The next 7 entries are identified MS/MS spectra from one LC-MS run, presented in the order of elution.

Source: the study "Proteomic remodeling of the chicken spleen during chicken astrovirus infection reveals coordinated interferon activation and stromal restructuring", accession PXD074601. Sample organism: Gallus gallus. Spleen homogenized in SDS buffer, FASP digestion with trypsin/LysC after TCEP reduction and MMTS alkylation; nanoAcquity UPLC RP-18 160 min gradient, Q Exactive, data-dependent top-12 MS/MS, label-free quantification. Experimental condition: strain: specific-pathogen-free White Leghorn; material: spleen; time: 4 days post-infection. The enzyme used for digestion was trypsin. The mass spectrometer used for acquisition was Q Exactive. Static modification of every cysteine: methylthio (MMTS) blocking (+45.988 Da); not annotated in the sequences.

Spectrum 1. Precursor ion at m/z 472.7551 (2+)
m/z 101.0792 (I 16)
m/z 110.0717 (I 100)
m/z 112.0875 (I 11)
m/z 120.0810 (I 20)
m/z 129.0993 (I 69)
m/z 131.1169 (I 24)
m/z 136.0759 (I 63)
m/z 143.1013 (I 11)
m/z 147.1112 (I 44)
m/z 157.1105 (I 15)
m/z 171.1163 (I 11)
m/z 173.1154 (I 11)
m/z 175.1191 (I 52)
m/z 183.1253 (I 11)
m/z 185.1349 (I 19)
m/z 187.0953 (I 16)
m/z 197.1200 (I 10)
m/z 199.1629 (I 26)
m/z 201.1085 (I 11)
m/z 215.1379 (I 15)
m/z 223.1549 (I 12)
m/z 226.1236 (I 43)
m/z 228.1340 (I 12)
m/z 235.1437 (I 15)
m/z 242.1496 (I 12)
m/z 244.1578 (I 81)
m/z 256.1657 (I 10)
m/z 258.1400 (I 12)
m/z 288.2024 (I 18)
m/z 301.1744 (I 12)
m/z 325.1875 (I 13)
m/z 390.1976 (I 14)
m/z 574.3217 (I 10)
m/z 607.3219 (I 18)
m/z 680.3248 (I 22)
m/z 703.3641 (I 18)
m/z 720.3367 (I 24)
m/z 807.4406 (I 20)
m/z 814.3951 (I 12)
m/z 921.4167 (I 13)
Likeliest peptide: LQEALNEK
Confidence in the match: fairly high
Lower-ranked matches: none
Theoretical neutral mass: 943.4975 Da
Bond coverage: 4 of 7
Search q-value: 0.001
Order not shown by the fragments: L1-Q2, A4-L5, N6-E7
Interpreted peaks: 147.1112 -> y1+, 703.3641 -> y6+, 390.1976 -> y3+, 258.1400 -> y2-H2O+, 242.1496 -> b2+, 814.3951 -> y7-NH3+, 574.3217 -> y5+

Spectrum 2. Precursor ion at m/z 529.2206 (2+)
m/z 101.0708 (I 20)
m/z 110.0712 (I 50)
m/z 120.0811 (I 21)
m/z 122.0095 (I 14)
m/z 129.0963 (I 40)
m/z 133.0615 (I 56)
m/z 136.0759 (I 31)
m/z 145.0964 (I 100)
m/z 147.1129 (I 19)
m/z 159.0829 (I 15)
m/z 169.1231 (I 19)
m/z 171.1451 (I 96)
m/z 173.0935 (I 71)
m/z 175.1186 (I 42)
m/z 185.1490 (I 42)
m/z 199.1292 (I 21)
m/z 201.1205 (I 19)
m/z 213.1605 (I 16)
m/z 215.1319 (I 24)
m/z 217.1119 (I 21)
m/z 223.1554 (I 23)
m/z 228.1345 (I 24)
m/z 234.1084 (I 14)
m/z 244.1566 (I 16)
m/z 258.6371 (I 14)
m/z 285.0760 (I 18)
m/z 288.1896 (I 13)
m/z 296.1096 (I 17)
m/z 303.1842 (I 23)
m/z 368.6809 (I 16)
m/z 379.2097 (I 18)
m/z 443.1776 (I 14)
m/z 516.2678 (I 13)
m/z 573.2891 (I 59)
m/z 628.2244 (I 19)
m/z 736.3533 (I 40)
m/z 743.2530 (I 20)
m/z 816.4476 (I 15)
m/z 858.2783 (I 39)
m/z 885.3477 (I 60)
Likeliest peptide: TACYGHFGR
Confidence in the match: high
Lower-ranked matches: none
Theoretical neutral mass: 1056.4270 Da
Bond coverage: 6 of 8
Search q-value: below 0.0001
Order not shown by the fragments: T1-A2, F7-G8
Interpreted peaks: 145.0964 -> a2+, 173.0935 -> b2+, 885.3477 -> y7+, 573.2891 -> y5+, 110.0712 -> Imm-H, 175.1186 -> y1+, 736.3533 -> y6+, 136.0759 -> Imm-Y, 120.0811 -> Imm-F, 379.2097 -> y3+, 368.6809 -> y6++, 443.1776 -> y7++, 258.6371 -> y4++, 516.2678 -> y4+

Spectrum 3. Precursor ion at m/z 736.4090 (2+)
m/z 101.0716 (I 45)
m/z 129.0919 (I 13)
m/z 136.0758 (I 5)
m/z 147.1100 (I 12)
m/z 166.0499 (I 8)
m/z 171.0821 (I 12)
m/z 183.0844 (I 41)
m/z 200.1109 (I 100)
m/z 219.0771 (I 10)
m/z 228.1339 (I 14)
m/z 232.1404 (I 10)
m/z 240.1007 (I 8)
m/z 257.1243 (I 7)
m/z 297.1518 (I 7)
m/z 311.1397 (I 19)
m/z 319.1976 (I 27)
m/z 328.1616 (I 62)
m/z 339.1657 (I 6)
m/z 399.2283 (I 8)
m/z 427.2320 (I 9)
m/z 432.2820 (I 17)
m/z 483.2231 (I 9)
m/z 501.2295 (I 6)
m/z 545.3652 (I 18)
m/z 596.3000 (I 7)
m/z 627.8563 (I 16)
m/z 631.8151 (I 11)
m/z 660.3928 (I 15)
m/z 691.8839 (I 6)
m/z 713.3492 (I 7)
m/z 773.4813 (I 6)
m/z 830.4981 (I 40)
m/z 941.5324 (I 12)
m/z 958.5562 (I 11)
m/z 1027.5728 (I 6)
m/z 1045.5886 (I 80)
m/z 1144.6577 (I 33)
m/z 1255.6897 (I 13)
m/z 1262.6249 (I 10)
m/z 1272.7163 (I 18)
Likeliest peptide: AQQVSQGLDLLTAK
Confidence in the match: high
Lower-ranked matches: none
Theoretical neutral mass: 1470.8042 Da
Bond coverage: 10 of 13
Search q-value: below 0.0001
Order not shown by the fragments: A1-Q2, T12-K14
Interpreted peaks: 1045.5886 -> y10+, 328.1616 -> b3+, 101.0716 -> Imm-Q, 830.4981 -> y8+, 1144.6577 -> y11+, 319.1976 -> y3+, 545.3652 -> y5+, 1272.7163 -> y12+, 432.2820 -> y4+, 627.8563 -> y12-H2O++, 660.3928 -> y6+, 228.1339 -> internal QV, 1255.6897 -> y12-NH3+, 941.5324 -> y9-NH3+, 958.5562 -> y9+, 427.2320 -> b4+, 257.1243 -> internal QQ, 691.8839 -> y13-H2O++, 1027.5728 -> y10-H2O+, 773.4813 -> y7+

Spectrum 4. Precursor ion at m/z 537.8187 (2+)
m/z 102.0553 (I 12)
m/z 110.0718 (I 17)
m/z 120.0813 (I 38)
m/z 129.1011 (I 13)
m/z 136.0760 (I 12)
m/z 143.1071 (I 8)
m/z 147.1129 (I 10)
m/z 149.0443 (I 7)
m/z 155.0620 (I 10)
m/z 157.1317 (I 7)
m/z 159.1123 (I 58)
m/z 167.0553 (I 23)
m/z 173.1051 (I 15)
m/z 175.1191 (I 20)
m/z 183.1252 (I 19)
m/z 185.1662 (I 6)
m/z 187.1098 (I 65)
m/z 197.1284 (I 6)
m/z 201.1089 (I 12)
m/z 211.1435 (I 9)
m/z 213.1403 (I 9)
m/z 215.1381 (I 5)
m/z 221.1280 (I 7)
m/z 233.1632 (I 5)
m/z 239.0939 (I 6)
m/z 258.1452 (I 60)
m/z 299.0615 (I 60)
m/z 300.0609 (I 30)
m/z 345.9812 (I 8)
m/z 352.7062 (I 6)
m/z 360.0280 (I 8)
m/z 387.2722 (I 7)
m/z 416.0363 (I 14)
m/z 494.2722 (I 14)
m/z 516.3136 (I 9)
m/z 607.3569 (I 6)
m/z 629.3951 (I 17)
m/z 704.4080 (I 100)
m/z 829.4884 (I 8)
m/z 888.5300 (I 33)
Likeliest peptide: SVALPIFTAR
Confidence in the match: high
Lower-ranked matches: none
Theoretical neutral mass: 1073.6233 Da
Bond coverage: 7 of 9
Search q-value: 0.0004
Order not shown by the fragments: S1-V2, F7-T8
Interpreted peaks: 704.4080 -> y6+, 187.1098 -> b2+, 258.1452 -> b3+, 159.1123 -> a2+, 120.0813 -> Imm-F, 888.5300 -> y8+, 175.1191 -> y1+, 494.2722 -> y4+, 211.1435 -> internal LP, 829.4884 -> b8+, 607.3569 -> y5+, 352.7062 -> y6++

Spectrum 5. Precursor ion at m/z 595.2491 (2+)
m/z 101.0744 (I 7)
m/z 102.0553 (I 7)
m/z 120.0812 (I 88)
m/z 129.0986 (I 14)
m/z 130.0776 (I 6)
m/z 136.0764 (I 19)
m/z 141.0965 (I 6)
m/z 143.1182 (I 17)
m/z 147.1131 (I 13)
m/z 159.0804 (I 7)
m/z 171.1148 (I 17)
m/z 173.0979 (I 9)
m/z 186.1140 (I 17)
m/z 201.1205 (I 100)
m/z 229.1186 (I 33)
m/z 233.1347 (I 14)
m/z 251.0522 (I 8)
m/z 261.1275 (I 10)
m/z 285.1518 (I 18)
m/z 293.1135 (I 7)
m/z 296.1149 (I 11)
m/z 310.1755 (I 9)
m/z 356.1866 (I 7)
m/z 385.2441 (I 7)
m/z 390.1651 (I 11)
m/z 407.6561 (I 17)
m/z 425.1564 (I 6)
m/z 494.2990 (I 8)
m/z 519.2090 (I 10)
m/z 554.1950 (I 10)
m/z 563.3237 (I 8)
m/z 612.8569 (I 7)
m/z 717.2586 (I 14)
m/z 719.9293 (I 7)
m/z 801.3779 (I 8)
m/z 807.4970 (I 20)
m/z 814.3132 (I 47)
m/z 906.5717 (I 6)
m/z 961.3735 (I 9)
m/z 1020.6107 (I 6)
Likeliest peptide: DLFPYEECK
Confidence in the match: high
Lower-ranked matches: none
Theoretical neutral mass: 1188.4831 Da
Bond coverage: 6 of 8
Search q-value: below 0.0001
Order not shown by the fragments: D1-L2, E7-C8
Interpreted peaks: 201.1205 -> a2+, 120.0812 -> Imm-F, 814.3132 -> y6+, 229.1186 -> b2+, 136.0764 -> Imm-Y, 407.6561 -> y6++, 717.2586 -> y5+, 147.1131 -> y1+, 390.1651 -> internal PYE, 519.2090 -> internal PYEE, 554.1950 -> y4+, 961.3735 -> y7+, 102.0553 -> Imm-E, 293.1135 -> internal YE, 425.1564 -> y3+

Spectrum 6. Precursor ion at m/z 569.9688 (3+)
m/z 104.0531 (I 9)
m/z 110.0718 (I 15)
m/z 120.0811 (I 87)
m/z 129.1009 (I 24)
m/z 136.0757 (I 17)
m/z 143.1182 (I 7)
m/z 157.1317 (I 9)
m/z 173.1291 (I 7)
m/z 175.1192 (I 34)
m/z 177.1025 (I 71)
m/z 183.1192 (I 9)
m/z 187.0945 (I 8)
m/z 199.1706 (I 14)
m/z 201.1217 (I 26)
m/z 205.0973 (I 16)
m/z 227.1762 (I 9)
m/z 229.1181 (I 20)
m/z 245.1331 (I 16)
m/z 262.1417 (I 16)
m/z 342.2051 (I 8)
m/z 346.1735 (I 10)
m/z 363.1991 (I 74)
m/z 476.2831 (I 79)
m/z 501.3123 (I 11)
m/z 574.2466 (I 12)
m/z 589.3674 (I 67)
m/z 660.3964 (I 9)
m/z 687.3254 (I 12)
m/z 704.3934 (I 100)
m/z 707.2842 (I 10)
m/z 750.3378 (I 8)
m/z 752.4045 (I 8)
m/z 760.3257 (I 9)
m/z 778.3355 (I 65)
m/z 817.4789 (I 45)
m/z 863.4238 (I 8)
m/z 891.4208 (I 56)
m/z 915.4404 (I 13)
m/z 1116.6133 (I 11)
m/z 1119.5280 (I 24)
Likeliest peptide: GFGSDKDAILDLITSR
Confidence in the match: high
Lower-ranked matches: none
Theoretical neutral mass: 1706.8839 Da
Bond coverage: 8 of 15
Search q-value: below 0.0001
Order not shown by the fragments: G1-F2, G3-A8, T14-S15
Interpreted peaks: 704.3934 -> y6+, 120.0811 -> Imm-F, 476.2831 -> y4+, 363.1991 -> y3+, 177.1025 -> a2+, 589.3674 -> y5+, 778.3355 -> b8+, 891.4208 -> b9+, 817.4789 -> y7+, 175.1192 -> y1+, 201.1217 -> internal LD-CO, 1119.5280 -> b11+, 229.1181 -> internal LD, 205.0973 -> b2+, 346.1735 -> y3-NH3+, 760.3257 -> b8-H2O+, 227.1762 -> internal IL, 342.2051 -> internal ILD, 752.4045 -> y14++, 863.4238 -> a9+, 750.3378 -> a8+

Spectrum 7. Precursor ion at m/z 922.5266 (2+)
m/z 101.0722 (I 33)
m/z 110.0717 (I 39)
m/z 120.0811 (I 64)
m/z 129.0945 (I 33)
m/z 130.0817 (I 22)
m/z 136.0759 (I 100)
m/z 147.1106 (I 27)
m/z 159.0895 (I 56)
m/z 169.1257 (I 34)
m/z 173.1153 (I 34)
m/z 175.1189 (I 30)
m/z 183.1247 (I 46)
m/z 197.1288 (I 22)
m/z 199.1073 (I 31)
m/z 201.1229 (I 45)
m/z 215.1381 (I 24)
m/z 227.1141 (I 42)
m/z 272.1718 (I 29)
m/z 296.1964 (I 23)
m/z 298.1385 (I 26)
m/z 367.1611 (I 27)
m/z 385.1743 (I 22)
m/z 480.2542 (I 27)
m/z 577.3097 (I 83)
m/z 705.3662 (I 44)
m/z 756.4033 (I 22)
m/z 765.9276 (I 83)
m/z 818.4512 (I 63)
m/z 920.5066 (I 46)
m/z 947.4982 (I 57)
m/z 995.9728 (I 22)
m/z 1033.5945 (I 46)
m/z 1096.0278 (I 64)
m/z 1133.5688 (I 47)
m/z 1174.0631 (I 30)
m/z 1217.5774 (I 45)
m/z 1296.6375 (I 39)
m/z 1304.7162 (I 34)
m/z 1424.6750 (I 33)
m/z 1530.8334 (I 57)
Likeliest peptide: VTIPEGTILTLDMLTVK
Confidence in the match: fairly high
Lower-ranked matches: none
Theoretical neutral mass: 1843.0376 Da
Bond coverage: 5 of 16
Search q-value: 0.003
Order not shown by the fragments: V1-T2, P4-I8, T10-V16
Interpreted peaks: 765.9276 -> y14++, 1530.8334 -> y14+, 1033.5945 -> y9+, 920.5066 -> y8+, 201.1229 -> b2+, 147.1106 -> y1+, 296.1964 -> b3-H2O+